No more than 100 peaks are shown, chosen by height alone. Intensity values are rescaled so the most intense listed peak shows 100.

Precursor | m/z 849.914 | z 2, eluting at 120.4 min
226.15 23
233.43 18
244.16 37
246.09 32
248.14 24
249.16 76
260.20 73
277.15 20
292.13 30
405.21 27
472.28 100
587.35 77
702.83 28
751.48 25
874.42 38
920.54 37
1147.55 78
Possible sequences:
  IYQFSSVGEDTPDLK | highly likely, 90%
Calculated monoisotopic mass: 1697.8148 Da
Explained intensity: 63%
Cleavages seen: 6 of 14
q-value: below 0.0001
Protein: Acyl-[acyl-carrier-protein]--UDP-N-acetylglucosamine O-acyltransferase (lpxA, Q9X6P4)
Position in protein: 58-72
Protein's organism: Pseudomonas aeruginosa
Residues the ladder does not order: I1-Y2, S5-V7, G8-T11, P12-D13, L14-K15
Ions assigned: 249.16: a2 | 260.20: y2 | 277.15: b2 | 292.13: int. YQ | 405.21: b3 | 472.28: y4 | 702.83: y13-H2O++ | 874.42: y8 | 1147.55: y11

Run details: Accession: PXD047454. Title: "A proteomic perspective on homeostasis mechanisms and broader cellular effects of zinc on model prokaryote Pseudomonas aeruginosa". Species sampled: Pseudomonas aeruginosa PAO1. Experimental condition: material: cells; medium: M9 minimal medium; time: 16 h (mid-log phase). The proteins were cleaved with trypsin. The instrument was Q Exactive.